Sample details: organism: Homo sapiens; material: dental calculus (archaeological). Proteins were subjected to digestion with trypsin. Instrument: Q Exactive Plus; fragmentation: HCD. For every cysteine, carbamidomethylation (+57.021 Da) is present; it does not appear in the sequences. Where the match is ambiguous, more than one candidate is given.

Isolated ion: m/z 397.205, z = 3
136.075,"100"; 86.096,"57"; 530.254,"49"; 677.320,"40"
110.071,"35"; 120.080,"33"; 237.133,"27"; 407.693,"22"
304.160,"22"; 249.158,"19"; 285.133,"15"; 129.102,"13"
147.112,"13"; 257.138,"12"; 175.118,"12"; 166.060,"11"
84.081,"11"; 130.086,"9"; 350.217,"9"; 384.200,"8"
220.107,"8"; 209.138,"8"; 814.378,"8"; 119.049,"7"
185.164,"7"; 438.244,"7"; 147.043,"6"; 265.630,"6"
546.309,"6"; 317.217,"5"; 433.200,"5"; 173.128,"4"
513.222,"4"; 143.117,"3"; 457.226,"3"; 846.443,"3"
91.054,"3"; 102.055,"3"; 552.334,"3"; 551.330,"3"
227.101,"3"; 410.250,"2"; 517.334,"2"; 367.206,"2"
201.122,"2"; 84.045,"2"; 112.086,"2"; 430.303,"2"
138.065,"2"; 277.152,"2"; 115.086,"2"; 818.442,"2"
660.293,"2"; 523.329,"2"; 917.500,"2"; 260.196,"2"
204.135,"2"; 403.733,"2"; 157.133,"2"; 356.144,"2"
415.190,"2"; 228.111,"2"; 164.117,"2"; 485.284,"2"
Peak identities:
- y1 +R, 175.118
- y2 +E, 304.160
- y3 +E, 433.200
- y4 +P, 530.254
- y4++, 265.630
- y5 +F, 677.320
- y6 +H, 814.378
- y6++, 407.693
- y7++ +V, 457.226
- b2 +YI, 277.152
- y3-H2O, 415.190
- y4-NH3, 513.222
- y5-NH3, 660.293
- a2, 249.158
- internal-VH-CO, 209.138
- internal-PE, 227.101
- internal-VH, 237.133
- internal-HF-CO, 257.138
- internal-HF, 285.133
- internal-IVH, 350.217
- internal-PEE, 356.144
- internal-VHF, 384.200
- imm(E-H2O), 84.045
- imm(L/I), 86.096
- imm(E), 102.055
- imm(H), 110.071
- imm(R-NH3), 112.086
- imm(F), 120.080
- imm(Y), 136.075
Proposed peptide: YIVHFPEER (99%)
PTMs: none
Elemental formula: C56H80N14O15
Monoisotopic mass: 1188.5928 Da
Precursor neutral mass: 1188.593 Da
Stretches of unproven order: Y1-I2